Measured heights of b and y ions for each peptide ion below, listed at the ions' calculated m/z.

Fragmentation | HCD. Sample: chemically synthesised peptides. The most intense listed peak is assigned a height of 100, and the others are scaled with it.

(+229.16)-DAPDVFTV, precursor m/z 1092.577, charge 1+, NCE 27
345.197	30	b1
366.202	1	y3
416.234	62	b2
513.287	4	b3
628.314	100	b4
677.350	15	y6
727.382	70	b5
748.388	10	y7
874.451	61	b6
975.498	29	b7

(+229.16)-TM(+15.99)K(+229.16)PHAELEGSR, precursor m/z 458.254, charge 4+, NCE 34
175.119	34	y1
281.153	6	y5^2
319.172	65	y3
331.218	9	b1
357.212	69	b5^3
380.892	26	b6^3
418.259	87	b3^2
423.906	76	b7^3
448.215	95	y4
461.600	13	b8^3
466.786	7	b4^2
498.249	10	y9^2
504.615	9	b9^3
523.622	9	b10^3
535.315	48	b5^2
561.299	100	y5
635.355	8	b7^2
690.342	71	y6
761.379	53	y7
898.438	7	y8
995.490	5	y9

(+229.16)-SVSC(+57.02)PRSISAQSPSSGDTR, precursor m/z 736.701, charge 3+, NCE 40
175.119	18	y1
276.167	100	y2
317.202	8	b1
416.271	5	b2
458.747	5	b6^2
502.263	2	b7^2
503.303	6	b3
535.247	2	y5
558.805	2	b8^2
602.321	3	b9^2
622.279	3	y6
637.840	4	b10^2
663.333	15	b4
701.869	11	b11^2
719.332	9	y7
745.385	7	b12^2
773.384	1	y15^2
806.364	6	y8
837.428	1	b14^2
896.916	1	y17^2
934.422	3	y9
946.450	1	y18^2
966.968	10	b17^2
1005.460	3	y10
1017.492	2	b18^2
1092.492	6	y11
1205.576	2	y12
1292.608	3	y13

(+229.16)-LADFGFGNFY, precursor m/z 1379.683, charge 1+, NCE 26
343.254	17	b1
414.291	21	b2
529.318	100	b3
647.282	1	y5
676.387	43	b4
704.304	2	y6
733.408	36	b5
851.372	6	y7
880.477	54	b6
937.498	29	b7
966.399	2	y8
1037.436	4	y9
1051.541	62	b8
1198.609	64	b9

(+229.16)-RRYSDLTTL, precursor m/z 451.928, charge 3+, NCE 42
132.102	22	y1
233.150	9	y2
271.690	3	b2^2
353.222	1	b3^2
386.271	2	b1
396.738	11	b4^2
454.251	100	b5^2
510.793	6	b6^2
561.317	2	b7^2

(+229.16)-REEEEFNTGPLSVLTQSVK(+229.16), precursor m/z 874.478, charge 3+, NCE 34
376.276	63	y1
451.724	6	b5^2
475.344	31	y2
562.376	61	y3
582.280	17	b7^2
644.357	8	b3
661.315	54	b9^2
690.435	44	y4
709.841	36	b10^2
766.383	47	b11^2
791.482	100	y5
809.899	64	b12^2
859.433	33	b13^2
904.567	60	y6
915.975	18	b14^2
1003.635	19	y7
1090.667	24	y8
1163.553	7	b7
1321.622	22	b9

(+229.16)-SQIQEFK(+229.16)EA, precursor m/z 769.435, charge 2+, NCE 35
317.202	50	b1
445.261	100	b2
558.345	63	b3
576.355	35	y3
660.390	35	b7^2
686.403	53	b4
723.424	55	y4
724.911	53	b8^2
815.446	62	b5
852.466	37	y5
962.514	40	b6
980.525	53	y6
1093.609	25	y7
1221.668	12	y8

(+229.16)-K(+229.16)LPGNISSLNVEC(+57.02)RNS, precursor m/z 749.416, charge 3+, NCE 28
220.093	5	y2
294.218	21	b1^2
350.760	76	b2^2
376.194	6	y3
399.286	6	b3^2
427.797	17	b4^2
484.818	100	b5^2
536.225	71	y4
541.360	100	b6^2
584.876	88	b7^2
587.428	16	b1
628.392	68	b8^2
665.267	35	y5
684.934	58	b9^2
700.512	20	b2
741.956	90	b10^2
764.336	28	y6
773.868	16	y14^2
791.490	50	b11^2
856.011	78	b12^2
878.378	51	y7
968.629	9	b5
991.463	15	y8
1078.495	29	y9
1165.527	54	y10
1278.611	9	y11
1546.728	15	y14

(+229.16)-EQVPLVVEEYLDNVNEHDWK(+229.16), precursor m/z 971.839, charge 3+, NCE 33
359.213	24	b1
376.276	80	y1
407.724	44	y4^2
487.271	28	b2
529.267	42	y6^2
562.355	97	y2
578.801	13	y7^2
586.340	100	b3
635.823	51	y8^2
677.382	52	y3
693.336	16	y9^2
749.878	16	y10^2
796.477	67	b5
814.441	46	y4
831.410	16	y11^2
895.545	99	b6
895.931	10	y12^2
943.484	34	y5
994.613	40	b7
1057.526	56	y6
1059.521	9	y15^2
1119.068	7	b17^2
1123.656	13	b8
1156.595	10	y7
1164.589	9	y17^2
1176.581	10	b18^2
1252.699	24	b9
1270.638	10	y8
1385.665	19	y9
1415.762	9	b10
1498.749	12	y10

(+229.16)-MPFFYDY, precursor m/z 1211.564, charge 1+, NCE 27
182.081	2	y1
297.108	2	y2
361.211	100	b1
458.263	6	b2
460.171	2	y3
605.332	22	b3
607.240	4	y4
752.400	35	b4
851.361	32	y6
915.464	15	b5
1030.491	21	b6

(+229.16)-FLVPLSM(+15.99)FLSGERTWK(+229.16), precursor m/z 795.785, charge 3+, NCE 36
332.205	2	y3^2
376.276	24	y1
377.239	43	b1
410.256	10	y4^2
490.323	70	b2
503.288	6	y6^2
546.804	3	y7^2
562.355	11	y2
589.391	100	b3
603.346	5	y8^2
663.403	16	y3
676.880	8	y9^2
686.444	2	b4
799.528	11	b5
819.504	3	y4
886.560	6	b6
898.982	22	y13^2
948.516	6	y14^2
1005.058	6	y15^2
1005.568	10	y6
1033.595	3	b7
1092.600	8	y7
1205.684	5	y8
1352.752	3	y9

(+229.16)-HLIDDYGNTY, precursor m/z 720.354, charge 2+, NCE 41
182.081	19	y1
283.129	8	y2
367.229	100	b1
412.229	25	b5^2
480.313	92	b2
522.272	1	b7^2
593.397	22	b3
708.424	34	b4
823.451	85	b5
986.514	7	b6
1043.536	7	b7
1157.579	2	b8

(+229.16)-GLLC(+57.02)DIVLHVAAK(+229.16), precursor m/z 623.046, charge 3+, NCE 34
376.276	16	y1
377.742	36	y5^2
400.276	4	b2
434.284	9	y6^2
447.313	27	y2
483.819	2	y7^2
513.360	8	b3
518.350	100	y3
540.361	6	y8^2
617.418	60	y4
625.860	40	b9^2
673.390	3	b4
675.394	16	b10^2
710.913	6	b11^2
746.431	2	b12^2
754.477	22	y5
788.417	33	b5
867.561	7	y6
901.501	21	b6
966.630	1	y7
1000.570	24	b7
1113.654	27	b8

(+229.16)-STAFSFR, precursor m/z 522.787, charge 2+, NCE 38
175.119	100	y1
317.202	18	b1
322.187	10	y2
409.219	7	y3
418.250	16	b2
489.287	64	b3
556.288	8	y4
627.325	10	y5
636.355	56	b4
723.387	58	b5
728.373	15	y6
870.456	12	b6